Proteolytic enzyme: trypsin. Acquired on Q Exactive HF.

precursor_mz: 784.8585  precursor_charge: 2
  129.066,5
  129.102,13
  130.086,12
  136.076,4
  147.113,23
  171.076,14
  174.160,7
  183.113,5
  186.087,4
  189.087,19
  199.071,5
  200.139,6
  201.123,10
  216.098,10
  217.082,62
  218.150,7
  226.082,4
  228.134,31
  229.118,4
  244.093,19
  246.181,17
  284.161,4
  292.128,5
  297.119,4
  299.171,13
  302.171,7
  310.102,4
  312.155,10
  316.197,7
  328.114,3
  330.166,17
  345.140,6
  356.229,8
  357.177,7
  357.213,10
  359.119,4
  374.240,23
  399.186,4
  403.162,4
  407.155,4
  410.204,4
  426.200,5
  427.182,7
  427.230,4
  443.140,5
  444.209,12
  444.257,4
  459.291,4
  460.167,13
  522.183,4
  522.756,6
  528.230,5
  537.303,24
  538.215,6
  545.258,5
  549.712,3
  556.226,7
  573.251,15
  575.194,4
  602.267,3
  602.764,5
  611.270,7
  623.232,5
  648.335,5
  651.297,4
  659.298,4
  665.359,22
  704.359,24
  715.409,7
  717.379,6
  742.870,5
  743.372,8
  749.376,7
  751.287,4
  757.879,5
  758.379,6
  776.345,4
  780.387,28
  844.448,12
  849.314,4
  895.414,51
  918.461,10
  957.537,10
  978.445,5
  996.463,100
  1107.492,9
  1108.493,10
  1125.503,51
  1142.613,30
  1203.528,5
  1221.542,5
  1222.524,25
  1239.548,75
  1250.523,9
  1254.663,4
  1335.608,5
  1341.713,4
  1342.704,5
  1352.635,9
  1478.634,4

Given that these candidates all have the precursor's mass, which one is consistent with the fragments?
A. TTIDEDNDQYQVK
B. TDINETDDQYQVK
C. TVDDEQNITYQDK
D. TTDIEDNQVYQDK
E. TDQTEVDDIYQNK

Choose B, TDINETDDQYQVK. How many b and y ions does each candidate match? 6 for A, 15 for B, 2 for C, 2 for D and 7 for E.

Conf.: 99%
Ions assigned:
996.463: y8
1239.548: y10
217.082: b2
895.414: y7
1125.503: y9
780.387: y6
1222.524: y10-NH3
537.303: y4
147.113: y1
374.240: y3
665.359: y5
244.093: int NE
189.087: a2
330.166: b3
246.181: y2
573.251: b5
460.167: int NETD
129.102: y1-H2O
130.086: y1-NH3
444.209: b4
1108.493: y9-H2O 13C
357.213: y3-NH3
312.155: b3-H2O
201.123: int DI-CO
216.098: int NE-CO
1107.492: y9-H2O
1352.635: y11
356.229: y3-H2O
357.177: int INE
302.171: a3
556.226: b5-NH3
427.182: b4-NH3
611.270: y10-H2O(2+)
345.140: int NET
1335.608: y11-NH3
292.128: int QY
648.335: y5-NH3
978.445: y8-H2O
1221.542: y10-H2O
545.258: a5
426.200: b4-H2O
199.071: b2-H2O
226.082: int NE-H2O
522.183: int DDQY
136.076: immonium Y
776.345: parent-NH3(2+)
229.118: int DI
359.119: int DDQ
407.155: int DQY
Further peaks fit a co-eluting peptide: INAQGQLEQQQLAK, charge 2, m/z 784.92; its peaks: y2 218.150, b2 228.134, b3 299.171, b4 427.230, y4 459.291, y6 715.409, y7 844.448, y8 957.537, y10 1142.613, y12 1341.713